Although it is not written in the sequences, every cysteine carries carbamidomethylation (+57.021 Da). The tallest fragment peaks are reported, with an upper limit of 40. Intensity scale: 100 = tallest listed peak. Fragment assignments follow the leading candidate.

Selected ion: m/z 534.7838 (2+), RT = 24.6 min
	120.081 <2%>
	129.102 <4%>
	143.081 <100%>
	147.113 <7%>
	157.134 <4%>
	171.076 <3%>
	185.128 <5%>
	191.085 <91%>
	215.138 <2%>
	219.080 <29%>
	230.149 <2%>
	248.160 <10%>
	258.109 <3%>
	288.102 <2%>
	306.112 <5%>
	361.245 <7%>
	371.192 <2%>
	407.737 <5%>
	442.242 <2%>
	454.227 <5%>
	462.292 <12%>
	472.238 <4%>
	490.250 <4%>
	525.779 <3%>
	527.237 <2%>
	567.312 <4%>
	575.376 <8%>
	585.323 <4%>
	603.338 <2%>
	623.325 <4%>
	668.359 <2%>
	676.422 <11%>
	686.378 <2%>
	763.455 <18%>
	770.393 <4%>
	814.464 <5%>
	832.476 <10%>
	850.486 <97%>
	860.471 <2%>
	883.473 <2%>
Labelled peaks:
y(1)+: 147.113
y(2)+: 248.160
y(3)+: 361.245
y(4)+: 462.292
y(5)+: 575.376
y(6)+: 676.422
y(7)+: 763.455
y(8)+: 850.486
b(2)+: 219.080
b(3)+: 306.112
y(1)-H2O+: 129.102
y(2)-H2O+: 230.149
y(8)-H2O+: 832.476
b(3)-H2O+: 288.102
a(2)+: 191.085
precursor-H2O++: 525.779
internal TL: 215.138
Top candidate: SMSSTLTLTK
How sure: 0.99
Alternative assignments: nothing close
PTMs: none
Formula: C44H81N11O17S
Monoisotopic mass: 1067.5533 Da
Share of listed intensity explained: 65%
Bond coverage: 8 of 9
Peptide ends: one end was not made by the enzyme
Stretches of unproven order: S1-M2

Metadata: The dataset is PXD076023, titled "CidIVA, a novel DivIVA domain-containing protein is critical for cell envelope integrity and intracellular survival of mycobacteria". Experimental condition: organism: Mycobacterium smegmatis; material: cell lysate immunoprecipitate; treatment: anti-FLAG pull-down; time: 12 h growth. enzyme=trypsin. The instrument was orbitrap, and the fragmentation method was HCD.